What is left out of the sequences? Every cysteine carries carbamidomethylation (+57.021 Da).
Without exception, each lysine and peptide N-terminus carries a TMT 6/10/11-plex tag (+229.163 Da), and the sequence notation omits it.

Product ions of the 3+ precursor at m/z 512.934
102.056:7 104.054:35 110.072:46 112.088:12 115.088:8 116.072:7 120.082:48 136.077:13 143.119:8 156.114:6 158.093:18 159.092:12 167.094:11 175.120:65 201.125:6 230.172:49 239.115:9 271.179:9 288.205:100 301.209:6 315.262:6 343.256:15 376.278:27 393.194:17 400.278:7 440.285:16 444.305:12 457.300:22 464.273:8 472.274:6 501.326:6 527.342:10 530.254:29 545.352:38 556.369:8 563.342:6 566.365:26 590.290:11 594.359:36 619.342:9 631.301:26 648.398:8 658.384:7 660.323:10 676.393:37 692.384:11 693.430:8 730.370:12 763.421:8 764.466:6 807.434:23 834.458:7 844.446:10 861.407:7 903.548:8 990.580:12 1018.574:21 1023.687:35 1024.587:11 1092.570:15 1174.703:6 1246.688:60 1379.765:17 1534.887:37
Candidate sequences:
  LTTMMVTHSMR (99%)
PTMs: only the fixed ones | Molecular formula: C61[13C]4H114N17[15N]O18S3 | Theoretical neutral mass: 1535.7825 Da | Intensity explained: 40% | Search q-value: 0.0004 | From protein: ABC transporter ATP-binding protein (H16_A1397, Q0KBT8) | Position in protein: 200-210 | Organism: Cupriavidus necator | Neutral mass: 1535.780 Da | Stretches of unproven order: S9-M10
Interpreted peaks:
m/z 175.120: y1
m/z 393.194: y3
m/z 530.254: y4
m/z 631.301: y5
m/z 730.370: y6
m/z 861.407: y7
m/z 343.256: b1
m/z 444.305: b2
m/z 545.352: b3
m/z 676.393: b4
m/z 807.434: b5
m/z 158.093: y1-NH3
m/z 527.342: b3-H2O
m/z 658.384: b4-H2O
m/z 315.262: a1
m/z 648.398: a4
m/z 104.054: M immonium
m/z 110.072: H immonium
m/z 112.088: R-NH3 immonium
m/z 230.172: cleaved tag

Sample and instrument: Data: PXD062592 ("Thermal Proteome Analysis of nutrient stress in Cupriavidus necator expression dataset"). Sample origin: Cupriavidus necator H16. Sample details: strain: H16; material: cells. Proteins were subjected to digestion with trypsin. MS used: Q Exactive. The peak lists were processed by MaxQuant, which moves fragments of known charge to their 1+ m/z.